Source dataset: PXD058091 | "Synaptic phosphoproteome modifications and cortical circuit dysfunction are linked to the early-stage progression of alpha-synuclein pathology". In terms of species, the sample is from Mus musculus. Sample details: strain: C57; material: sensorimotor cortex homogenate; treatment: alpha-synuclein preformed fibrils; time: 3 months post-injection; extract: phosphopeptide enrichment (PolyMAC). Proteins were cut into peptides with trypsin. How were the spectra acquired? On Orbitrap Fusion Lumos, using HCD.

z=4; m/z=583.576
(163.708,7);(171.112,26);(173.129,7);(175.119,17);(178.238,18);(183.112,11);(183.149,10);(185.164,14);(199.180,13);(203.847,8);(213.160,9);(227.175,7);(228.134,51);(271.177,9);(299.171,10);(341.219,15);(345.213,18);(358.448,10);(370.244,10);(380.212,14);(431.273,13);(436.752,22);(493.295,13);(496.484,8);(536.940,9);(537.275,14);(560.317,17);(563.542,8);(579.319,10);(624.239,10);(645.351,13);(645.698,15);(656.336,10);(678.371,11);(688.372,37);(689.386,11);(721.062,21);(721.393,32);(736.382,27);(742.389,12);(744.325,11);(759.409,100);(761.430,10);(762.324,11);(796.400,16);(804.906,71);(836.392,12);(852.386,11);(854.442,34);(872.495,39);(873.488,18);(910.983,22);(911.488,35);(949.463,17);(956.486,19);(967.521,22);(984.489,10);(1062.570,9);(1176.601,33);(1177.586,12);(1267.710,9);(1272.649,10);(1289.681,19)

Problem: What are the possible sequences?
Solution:
  GLGAVILVHAENGDLIAQEQKR (confident)

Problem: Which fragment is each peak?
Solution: b2 (171.112), y1 (175.119), VI-CO internal (185.164), IL-CO internal (199.180), VI internal (213.160), IL internal (227.175), b3 (228.134), a4 (271.177), b4 (299.171), LGAV internal (341.219), y6++ (380.212), y3 (431.273), y7++ (436.752), y8++ (493.295), y14+++ (536.940), y14+++ 13C (537.275), y4 (560.317), y10++ (579.319), y17+++ (645.351), y18+++ (678.371), y5 (688.372), y20+++ (721.062), b15-H2O++ (721.393), y13++ (736.382), y6-NH3 (742.389), y6 (759.409), y14-NH3++ (796.400), y14++ (804.906), y15++ (854.442), y7 (872.495), y16++ (910.983), y16++ 13C (911.488), y17++ (967.521)

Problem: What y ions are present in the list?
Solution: y1, y3, y4, y5, y6, y7, y8, y10, y13, y14, y15, y16, y17, y18 and y20.

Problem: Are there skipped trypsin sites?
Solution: The count is 1, after K21.

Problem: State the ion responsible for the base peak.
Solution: Peak at m/z 759.409, assigned y6: the last 6 residues (AQEQKR), charge 1+.

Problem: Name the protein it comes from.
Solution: Dihydropyrimidinase-related protein 1 (Crmp1, P97427), residues 190 to 211.